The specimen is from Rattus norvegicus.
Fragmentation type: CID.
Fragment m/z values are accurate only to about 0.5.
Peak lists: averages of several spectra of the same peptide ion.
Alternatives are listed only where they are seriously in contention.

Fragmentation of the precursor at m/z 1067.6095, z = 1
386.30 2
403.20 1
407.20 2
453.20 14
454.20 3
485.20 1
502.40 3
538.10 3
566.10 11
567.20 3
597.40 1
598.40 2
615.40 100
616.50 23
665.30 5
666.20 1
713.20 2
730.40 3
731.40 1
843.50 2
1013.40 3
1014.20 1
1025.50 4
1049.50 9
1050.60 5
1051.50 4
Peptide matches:
* E(-18.01)IIDLVLDR, probability 0.99
Modifications: cyclisation to pyroglutamate on E1; Formula: C48H82N12O15; Share of listed intensity explained: 73%; Backbone bonds with an ion: 2 of 8; Stretches of unproven order: E1-I3, L5-R9
Ion assignments:
386.30 2 none
403.20 1 none
407.20 2 none
453.20 14 b4
454.20 3 b4+i
485.20 1 none
502.40 3 none
538.10 3 none
566.10 11 none
567.20 3 none
597.40 1 none
598.40 2 none
615.40 100 y5
616.50 23 y5+i
665.30 5 none
666.20 1 none
713.20 2 none
730.40 3 y6
731.40 1 y6+i
843.50 2 none
1013.40 3 none
1014.20 1 none
1025.50 4 none
1049.50 9 p-H2O
1050.60 5 none
1051.50 4 none